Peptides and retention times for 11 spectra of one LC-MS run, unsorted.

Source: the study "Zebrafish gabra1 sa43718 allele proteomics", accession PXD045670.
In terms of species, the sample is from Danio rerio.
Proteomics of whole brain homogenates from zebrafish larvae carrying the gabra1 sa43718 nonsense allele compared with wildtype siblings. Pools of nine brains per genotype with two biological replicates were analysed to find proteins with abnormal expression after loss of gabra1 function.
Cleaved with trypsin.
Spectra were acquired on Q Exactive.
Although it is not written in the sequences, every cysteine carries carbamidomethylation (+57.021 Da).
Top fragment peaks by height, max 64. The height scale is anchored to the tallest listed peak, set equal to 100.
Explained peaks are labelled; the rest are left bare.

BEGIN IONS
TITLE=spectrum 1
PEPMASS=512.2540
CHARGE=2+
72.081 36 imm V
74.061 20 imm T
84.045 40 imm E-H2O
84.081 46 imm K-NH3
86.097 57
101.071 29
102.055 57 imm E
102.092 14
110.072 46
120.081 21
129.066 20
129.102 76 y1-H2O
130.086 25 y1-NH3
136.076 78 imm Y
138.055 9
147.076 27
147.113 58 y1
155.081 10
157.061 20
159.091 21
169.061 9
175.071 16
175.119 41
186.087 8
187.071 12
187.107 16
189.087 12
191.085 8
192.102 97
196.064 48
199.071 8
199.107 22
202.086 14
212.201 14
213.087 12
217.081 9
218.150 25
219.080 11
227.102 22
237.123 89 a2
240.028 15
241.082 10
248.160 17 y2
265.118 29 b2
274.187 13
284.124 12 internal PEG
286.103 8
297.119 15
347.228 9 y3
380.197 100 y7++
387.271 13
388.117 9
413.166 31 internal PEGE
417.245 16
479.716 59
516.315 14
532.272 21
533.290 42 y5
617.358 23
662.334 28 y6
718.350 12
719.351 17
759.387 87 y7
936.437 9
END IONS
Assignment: YTPEGEVTK
How sure: 99%
Elution time: 88.4 minutes

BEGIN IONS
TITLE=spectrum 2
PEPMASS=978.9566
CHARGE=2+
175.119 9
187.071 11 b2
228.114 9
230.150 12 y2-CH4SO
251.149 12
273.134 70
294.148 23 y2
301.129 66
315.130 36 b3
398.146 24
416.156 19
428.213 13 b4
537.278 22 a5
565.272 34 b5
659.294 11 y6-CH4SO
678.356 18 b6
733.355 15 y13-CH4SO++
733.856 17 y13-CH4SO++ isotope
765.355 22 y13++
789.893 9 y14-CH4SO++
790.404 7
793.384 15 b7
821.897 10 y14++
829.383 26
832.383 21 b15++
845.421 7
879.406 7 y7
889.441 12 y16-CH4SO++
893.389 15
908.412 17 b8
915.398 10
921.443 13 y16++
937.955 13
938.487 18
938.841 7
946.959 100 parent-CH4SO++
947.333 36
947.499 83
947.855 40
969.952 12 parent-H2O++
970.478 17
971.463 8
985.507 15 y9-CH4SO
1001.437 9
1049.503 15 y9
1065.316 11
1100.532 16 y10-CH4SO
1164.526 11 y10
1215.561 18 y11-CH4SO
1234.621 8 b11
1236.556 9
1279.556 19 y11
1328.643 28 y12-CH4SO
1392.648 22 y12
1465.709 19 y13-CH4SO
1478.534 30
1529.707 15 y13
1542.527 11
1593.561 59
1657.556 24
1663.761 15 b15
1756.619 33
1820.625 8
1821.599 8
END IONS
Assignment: DAQLHLDDAVRGQEDM(+15.99)K
How sure: 99%
Elution time: 119.8 minutes

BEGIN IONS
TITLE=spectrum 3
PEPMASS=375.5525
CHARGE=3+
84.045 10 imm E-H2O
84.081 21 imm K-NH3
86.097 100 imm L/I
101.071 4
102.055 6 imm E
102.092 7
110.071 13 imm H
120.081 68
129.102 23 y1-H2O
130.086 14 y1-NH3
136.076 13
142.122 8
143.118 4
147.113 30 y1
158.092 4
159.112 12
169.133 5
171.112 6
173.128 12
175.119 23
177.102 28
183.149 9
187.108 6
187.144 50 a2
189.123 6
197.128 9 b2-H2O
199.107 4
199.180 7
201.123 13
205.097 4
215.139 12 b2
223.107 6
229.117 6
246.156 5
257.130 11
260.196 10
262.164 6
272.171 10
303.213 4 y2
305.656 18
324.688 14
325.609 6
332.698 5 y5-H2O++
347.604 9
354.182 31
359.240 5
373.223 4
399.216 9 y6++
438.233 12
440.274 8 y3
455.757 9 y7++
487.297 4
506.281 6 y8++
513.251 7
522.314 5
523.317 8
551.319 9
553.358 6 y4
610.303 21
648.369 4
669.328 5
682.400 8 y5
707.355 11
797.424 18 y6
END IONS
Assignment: LTLDELHRK
How sure: 99%
Elution time: 100.3 minutes

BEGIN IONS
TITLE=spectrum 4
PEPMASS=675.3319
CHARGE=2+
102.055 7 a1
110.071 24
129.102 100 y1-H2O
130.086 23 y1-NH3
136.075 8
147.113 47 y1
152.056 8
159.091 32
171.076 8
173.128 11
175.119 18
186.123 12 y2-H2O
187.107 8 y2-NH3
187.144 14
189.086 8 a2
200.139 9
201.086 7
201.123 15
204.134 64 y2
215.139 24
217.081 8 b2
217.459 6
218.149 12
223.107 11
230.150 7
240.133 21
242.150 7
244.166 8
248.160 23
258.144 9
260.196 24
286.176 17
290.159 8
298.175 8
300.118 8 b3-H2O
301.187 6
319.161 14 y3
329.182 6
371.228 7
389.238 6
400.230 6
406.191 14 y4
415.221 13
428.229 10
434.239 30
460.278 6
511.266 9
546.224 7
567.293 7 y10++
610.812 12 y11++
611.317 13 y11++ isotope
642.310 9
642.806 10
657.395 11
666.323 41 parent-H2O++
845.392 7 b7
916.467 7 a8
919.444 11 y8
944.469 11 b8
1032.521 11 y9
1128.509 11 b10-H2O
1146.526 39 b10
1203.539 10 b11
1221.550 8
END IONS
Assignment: ESTIEREVSDGK
How sure: 99%
Elution time: 96.8 minutes

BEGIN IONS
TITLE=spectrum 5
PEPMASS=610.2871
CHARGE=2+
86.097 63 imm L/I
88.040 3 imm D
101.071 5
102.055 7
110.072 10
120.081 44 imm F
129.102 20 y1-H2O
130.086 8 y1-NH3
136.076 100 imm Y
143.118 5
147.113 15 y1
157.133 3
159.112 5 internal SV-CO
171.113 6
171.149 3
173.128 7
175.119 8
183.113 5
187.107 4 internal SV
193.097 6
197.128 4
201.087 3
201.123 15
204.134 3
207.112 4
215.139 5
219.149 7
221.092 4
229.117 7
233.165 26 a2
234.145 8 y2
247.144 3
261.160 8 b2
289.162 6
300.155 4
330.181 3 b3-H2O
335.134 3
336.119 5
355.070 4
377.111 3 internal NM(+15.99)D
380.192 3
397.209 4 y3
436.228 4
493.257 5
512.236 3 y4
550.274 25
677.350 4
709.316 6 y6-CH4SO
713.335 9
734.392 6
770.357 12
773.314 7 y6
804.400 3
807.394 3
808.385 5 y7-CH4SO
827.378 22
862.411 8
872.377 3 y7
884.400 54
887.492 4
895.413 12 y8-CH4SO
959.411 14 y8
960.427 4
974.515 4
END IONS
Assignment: LFSVNM(+15.99)DYSK
How sure: 99%
Likely also present: DGYGGGYGGFGGR, charge 2, m/z 610.26; its peaks: y1 175.119, y3 289.162, b3 336.119, y4 436.228, y6 550.274, y7 713.335, y8 770.357, y9 827.378, y10 884.400
Elution time: 132.2 minutes

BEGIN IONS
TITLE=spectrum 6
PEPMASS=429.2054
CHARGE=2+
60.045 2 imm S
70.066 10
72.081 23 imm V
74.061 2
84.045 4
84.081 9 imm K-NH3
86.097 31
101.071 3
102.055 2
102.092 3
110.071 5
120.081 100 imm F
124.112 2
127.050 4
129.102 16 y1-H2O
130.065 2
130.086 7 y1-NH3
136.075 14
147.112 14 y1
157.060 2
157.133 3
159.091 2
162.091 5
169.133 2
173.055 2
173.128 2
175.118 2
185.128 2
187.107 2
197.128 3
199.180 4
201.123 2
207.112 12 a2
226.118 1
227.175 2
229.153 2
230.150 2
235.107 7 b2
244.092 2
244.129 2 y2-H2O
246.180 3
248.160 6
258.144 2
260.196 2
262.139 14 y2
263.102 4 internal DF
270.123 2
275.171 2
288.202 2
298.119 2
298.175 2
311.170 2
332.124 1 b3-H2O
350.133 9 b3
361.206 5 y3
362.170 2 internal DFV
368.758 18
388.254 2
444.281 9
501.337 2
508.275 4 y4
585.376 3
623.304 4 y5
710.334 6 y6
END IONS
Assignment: FSDFVDK
How sure: 99%
Elution time: 117.7 minutes

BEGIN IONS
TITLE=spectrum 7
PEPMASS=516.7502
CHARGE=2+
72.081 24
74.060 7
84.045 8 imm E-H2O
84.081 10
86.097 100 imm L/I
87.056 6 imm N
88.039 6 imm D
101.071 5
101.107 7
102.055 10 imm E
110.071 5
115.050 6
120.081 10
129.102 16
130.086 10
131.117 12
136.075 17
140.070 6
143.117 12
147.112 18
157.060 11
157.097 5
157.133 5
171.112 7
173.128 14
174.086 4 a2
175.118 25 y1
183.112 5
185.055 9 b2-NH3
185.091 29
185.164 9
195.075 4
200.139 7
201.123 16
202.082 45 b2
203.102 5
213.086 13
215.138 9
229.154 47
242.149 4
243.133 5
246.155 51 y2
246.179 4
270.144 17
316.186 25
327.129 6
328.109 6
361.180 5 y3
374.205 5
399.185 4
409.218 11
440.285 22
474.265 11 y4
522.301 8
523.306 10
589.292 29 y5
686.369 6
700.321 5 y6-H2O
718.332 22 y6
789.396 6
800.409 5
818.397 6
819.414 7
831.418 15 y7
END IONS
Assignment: SNLEDLDAR
How sure: 99%
Elution time: 113.6 minutes

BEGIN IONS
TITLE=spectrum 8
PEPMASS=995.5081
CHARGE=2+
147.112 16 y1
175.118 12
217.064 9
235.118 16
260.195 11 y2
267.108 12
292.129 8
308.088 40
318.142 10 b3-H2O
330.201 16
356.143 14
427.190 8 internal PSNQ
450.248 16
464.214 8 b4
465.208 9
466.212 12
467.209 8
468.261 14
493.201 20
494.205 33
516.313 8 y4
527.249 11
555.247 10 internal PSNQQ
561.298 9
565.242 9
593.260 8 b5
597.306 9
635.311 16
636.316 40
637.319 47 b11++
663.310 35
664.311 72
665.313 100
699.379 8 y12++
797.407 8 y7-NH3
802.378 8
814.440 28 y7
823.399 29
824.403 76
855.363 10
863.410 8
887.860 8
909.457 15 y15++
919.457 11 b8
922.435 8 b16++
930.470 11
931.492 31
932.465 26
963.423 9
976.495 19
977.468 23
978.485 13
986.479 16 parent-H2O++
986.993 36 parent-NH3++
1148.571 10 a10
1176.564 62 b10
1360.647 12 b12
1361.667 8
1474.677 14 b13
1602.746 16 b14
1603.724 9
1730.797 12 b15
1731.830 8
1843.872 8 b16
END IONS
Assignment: ATYQEGLRQEPSNQQLK
How sure: 99%
Elution time: 106.6 minutes

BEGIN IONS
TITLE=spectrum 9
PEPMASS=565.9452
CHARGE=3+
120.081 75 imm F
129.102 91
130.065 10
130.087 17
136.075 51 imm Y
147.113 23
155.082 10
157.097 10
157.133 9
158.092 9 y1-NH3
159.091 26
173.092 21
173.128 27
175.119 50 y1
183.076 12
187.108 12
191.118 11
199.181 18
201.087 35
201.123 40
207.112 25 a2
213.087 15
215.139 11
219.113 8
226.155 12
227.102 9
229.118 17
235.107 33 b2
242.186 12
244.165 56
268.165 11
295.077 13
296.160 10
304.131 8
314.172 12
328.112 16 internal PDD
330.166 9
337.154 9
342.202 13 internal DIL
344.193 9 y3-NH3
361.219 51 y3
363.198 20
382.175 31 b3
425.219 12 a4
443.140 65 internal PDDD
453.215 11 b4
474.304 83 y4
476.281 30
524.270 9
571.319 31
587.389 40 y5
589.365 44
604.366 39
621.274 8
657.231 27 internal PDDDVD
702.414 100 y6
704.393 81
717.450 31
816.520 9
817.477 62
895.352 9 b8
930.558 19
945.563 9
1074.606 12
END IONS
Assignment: YAFAPDDDVDILSVR
How sure: 99%
Likely also present: GVM(+15.99)M(+15.99)AVEEVISELKK, charge 3, m/z 565.63; its peaks: y1 147.113, b2 157.097, b3 304.131, y5 604.366, b6 621.274, y6 717.450, y7 816.520, y8 945.563, y9 1074.606
Elution time: 171.2 minutes

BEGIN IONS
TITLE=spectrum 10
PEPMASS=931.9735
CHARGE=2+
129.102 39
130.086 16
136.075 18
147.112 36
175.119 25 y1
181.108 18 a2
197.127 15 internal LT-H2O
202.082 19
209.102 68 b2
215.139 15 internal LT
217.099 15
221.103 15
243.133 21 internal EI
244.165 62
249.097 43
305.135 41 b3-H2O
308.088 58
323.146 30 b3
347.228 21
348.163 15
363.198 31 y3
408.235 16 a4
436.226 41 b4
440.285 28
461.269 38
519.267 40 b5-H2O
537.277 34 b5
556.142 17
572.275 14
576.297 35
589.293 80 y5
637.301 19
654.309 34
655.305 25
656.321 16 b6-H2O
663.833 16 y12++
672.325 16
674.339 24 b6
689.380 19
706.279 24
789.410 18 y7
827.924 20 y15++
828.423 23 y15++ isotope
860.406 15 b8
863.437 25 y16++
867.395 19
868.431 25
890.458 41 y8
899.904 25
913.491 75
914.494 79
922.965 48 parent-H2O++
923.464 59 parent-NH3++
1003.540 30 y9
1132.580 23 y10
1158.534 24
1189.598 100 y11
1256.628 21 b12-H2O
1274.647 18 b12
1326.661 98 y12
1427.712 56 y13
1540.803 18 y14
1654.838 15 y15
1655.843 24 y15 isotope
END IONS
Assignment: HANLTHGEITSLPESTR
How sure: 99%
Elution time: 115.4 minutes

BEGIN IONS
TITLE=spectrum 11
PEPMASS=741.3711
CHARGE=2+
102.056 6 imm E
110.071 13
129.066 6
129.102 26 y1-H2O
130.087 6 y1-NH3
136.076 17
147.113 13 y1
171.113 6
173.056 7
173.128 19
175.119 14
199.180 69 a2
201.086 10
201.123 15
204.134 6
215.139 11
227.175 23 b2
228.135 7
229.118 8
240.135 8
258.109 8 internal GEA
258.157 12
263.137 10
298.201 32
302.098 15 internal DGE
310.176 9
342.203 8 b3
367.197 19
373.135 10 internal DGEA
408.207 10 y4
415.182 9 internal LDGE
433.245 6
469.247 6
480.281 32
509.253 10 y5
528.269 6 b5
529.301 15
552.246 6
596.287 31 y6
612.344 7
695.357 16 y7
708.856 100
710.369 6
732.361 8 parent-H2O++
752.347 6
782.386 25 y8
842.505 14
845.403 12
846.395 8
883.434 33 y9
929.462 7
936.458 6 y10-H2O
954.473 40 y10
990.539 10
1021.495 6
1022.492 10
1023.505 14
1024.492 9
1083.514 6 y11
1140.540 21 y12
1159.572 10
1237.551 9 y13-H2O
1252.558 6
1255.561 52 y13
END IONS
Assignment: LLDGEATSVSTSSSK
How sure: 99%
Elution time: 113.0 minutes